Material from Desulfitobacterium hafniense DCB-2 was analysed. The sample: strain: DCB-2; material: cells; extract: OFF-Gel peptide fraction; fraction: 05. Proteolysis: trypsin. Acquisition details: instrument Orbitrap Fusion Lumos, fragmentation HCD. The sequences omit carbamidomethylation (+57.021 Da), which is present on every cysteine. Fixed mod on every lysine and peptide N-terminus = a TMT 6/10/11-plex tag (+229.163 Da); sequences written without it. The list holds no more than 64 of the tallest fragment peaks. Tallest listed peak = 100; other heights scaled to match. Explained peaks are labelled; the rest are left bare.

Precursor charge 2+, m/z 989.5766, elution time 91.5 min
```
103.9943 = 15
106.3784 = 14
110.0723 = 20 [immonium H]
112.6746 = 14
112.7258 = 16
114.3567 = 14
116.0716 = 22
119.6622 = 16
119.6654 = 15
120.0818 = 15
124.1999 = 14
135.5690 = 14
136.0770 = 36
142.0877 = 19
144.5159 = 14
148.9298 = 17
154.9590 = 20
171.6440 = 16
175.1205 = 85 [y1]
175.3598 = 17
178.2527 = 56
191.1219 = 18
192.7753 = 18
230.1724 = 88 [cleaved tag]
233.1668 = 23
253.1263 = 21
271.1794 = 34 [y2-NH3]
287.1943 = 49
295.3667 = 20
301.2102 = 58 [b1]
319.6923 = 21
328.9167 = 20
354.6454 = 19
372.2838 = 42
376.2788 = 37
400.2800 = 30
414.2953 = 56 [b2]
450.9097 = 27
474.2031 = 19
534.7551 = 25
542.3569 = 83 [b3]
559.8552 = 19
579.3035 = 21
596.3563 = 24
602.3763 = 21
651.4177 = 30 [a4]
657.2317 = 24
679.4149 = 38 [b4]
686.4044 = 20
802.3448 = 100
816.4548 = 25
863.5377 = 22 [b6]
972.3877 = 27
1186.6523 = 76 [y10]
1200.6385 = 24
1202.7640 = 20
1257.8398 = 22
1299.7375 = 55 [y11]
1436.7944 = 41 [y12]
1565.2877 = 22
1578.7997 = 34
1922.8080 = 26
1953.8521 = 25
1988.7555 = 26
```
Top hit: ALQHIALTEENQLLR
Confidence in the match: 99%
Modifications: only the fixed ones
Elemental formula: C84[13C]4H149N24[15N]O26
Calculated monoisotopic mass: 1977.1210 Da
Error: +8.9 ppm
Cleavages seen: 7 of 14
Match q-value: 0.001
Organism: Desulfitobacterium hafniense
Neutral mass: 1977.139 Da
Order not shown by the fragments: L7-L14